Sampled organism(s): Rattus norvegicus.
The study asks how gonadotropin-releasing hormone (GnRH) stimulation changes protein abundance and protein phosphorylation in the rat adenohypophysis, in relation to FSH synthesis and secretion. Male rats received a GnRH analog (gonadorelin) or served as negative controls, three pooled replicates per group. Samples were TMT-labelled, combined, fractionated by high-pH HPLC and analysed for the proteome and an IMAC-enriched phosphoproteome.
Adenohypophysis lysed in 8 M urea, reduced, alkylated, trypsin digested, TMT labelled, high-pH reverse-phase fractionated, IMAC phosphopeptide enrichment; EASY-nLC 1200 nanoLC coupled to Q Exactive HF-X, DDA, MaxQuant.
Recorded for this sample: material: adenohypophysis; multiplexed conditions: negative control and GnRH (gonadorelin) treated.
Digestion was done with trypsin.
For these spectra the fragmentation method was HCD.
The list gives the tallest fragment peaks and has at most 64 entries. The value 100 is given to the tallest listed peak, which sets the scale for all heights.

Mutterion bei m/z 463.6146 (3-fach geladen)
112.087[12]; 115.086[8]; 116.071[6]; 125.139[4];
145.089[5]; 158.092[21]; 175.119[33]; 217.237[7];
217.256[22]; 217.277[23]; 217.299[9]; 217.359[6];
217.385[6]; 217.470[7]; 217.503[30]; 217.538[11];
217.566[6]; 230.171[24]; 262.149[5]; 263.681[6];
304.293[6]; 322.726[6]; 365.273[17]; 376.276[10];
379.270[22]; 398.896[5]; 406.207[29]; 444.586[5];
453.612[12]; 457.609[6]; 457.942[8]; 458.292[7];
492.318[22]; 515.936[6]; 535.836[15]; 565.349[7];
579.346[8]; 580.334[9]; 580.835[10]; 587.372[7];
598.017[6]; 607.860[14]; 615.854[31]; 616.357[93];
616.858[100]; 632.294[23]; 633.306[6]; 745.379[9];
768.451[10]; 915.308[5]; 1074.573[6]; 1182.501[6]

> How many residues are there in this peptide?
The peptide has 9 residues.

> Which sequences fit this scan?
(tmt)-GK(tmt)LPESSGR
Conf.: near certain, 99%
Runners-up: none

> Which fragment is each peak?
175.119 [y1], 406.207 [y4], 632.294 [y6], 745.379 [y7], 322.726 [b2^2+], 379.270 [b3^2+], 492.318 [b5^2+], 535.836 [b6^2+], 579.346 [b7^2+], 607.860 [b8^2+], 158.092 [y1-NH3], 457.609 [precursor-H2O^3+], 457.942 [precursor-NH3^3+], 112.087 [imm(R-NH3)], 230.171 [tag ion]